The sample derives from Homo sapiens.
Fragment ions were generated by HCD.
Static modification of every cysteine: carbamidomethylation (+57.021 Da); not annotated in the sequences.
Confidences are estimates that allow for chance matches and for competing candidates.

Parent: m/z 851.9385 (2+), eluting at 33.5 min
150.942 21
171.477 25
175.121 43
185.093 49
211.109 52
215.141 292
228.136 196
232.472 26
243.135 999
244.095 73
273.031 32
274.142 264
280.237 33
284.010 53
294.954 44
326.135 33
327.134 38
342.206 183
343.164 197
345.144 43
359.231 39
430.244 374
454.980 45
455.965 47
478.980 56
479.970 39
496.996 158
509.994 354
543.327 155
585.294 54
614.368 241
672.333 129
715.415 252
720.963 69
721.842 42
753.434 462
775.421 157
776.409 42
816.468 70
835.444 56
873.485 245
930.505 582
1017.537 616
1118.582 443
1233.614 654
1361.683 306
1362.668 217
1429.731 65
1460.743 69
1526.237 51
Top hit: IEVQDTSGGTTALRPSA
Estimated confidence: 99%
Modified residues: none
Mass error: +5.3 ppm
Explained intensity: 75%
Source protein: DNA damage-binding protein 1 (DDB1, Q16531)
Organism: Homo sapiens
Precursor neutral mass: 1701.862 Da
Fragment matches: 274.142 is y3; 430.244 is y4; 543.327 is y5; 614.368 is y6; 715.415 is y7; 816.468 is y8; 873.485 is y9; 930.505 is y10; 1017.537 is y11; 1118.582 is y12; 1233.614 is y13; 1361.683 is y14; 1460.743 is y15; 243.135 is b2; 342.206 is b3; 585.294 is b5; 1429.731 is b14; 672.333 is y14-H2O^2; 215.141 is a2; 185.093 is int. PS; 228.136 is int. VQ; 244.095 is int. QD; 327.134 is int. QDT-H2O; 343.164 is int. VQD; 345.144 is int. QDT